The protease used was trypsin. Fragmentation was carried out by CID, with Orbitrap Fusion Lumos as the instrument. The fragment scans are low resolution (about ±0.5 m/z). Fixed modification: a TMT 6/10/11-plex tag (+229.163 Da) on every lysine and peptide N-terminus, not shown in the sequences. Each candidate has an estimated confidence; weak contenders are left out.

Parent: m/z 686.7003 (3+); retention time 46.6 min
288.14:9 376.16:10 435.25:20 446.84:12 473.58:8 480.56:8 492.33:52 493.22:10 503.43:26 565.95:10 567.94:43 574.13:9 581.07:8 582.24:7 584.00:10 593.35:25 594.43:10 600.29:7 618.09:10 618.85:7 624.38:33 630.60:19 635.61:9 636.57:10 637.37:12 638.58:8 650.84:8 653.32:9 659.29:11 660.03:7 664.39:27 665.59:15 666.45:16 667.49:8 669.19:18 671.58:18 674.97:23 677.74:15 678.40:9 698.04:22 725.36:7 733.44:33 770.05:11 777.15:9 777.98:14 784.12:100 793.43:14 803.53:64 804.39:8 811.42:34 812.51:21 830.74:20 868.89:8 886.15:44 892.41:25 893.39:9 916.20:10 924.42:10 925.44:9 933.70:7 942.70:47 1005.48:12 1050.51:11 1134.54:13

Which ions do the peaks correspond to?
- y2 +LR, 288.14
- y3 +F, 435.25
- y4 +G, 492.33
- y5 +T, 593.35
- y7 +M[Oxidation]A, 811.42
- y8 +L, 924.42
- y10++ +LE, 584.00
- b5, 793.43
- b6 +V, 892.41
- b7 +L, 1005.48
- b8 +E, 1134.54
- b8++, 567.94
- b9++ +L, 624.38
- b11++ +M[Oxidation]A, 733.44
- b12++ +T, 784.12
- b14++ +GF, 886.15
- b15++ +L, 942.70
- b13-H2O++, 803.53
- b15-H2O++, 933.70
- y6 or b4, 664.39
- y12++ or b10++, 698.04
- y4 isotope, 493.22
- y5 isotope, 594.43
- b6 isotope, 893.39

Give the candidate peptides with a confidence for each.
ATFDEVLELM[Oxidation]ATGFLR, 99%

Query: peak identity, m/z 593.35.
Ion y5 is the peak at m/z 593.35: the last 5 residues (TGFLR), charge 1+.

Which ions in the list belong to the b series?
b5, b6, b7, b8, b9, b11, b12, b14 and b15.

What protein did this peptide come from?
HEAT repeat-containing protein 5B (HEATR5B, Q9P2D3), residues 265 to 280.

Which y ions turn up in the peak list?
y2, y3, y4, y5, y7, y8 and y10.